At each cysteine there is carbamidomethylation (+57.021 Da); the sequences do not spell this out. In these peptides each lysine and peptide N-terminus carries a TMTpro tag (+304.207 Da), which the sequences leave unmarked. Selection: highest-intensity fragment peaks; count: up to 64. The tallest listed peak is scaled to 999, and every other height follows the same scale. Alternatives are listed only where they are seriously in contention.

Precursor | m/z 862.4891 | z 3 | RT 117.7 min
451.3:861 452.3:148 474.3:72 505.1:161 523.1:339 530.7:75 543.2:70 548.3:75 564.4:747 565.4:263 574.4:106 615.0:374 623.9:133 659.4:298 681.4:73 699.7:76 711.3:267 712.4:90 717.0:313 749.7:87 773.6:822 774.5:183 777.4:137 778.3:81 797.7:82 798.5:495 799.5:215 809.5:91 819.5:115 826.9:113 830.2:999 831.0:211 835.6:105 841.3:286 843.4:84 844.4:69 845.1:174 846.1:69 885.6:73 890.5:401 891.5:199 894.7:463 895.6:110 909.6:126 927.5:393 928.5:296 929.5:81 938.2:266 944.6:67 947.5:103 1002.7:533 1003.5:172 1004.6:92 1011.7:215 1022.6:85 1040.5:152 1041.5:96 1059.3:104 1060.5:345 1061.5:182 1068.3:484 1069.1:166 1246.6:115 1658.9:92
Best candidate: TNWAIGLSVADLIESM(+15.99)LK
Estimated confidence: 99%
Alternatives: none
Precursor error: +0.9 ppm | Cleavages seen: 14 of 17 | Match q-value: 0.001 | From protein: L-lactate dehydrogenase B chain (LDHB, P07195) | Residues: 249-266 | Species: Homo sapiens | Neutral mass: 2584.445 Da
Explained peaks: 451.3 = y1, 564.4 = y2, 711.3 = y3, 798.5 = y4, 927.5 = y5, 1040.5 = y6, 777.4 = b4, 890.5 = b5, 947.5 = b6, 474.3 = b6^2, 1060.5 = b7, 530.7 = b7^2, 574.4 = b8^2, 1246.6 = b9, 623.9 = b9^2, 659.4 = b10^2, 717.0 = b11^2, 773.6 = b12^2, 1658.9 = b13, 830.2 = b13^2, 894.7 = b14^2, 938.2 = b15^2, 1011.7 = b16^2, 1068.3 = b17^2, 1022.6 = y6-18, 615.0 = b9-18^2, 885.6 = b14-18^2, 1002.7 = b16-18^2, 452.3 = y1 isotope, 565.4 = y2 isotope, 712.4 = y3 isotope, 778.3 = b4 isotope, 799.5 = y4 isotope, 891.5 = b5 isotope, 928.5 = y5 isotope, 1041.5 = y6 isotope, 1061.5 = b7 isotope

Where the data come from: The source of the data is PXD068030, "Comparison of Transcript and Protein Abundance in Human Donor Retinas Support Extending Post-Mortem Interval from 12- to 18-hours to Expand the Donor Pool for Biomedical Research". organism=Homo sapiens. Conditions of this sample: material: retina (macular punch inferior to fovea); mixed in multiplex: post-mortem interval 12 h and 18 h, 7 donors; fraction: high pH fraction 34% acetonitrile. Digest: trypsin. These are CID spectra acquired on Orbitrap Eclipse. MS2 resolution: low (0.5 m/z tolerance).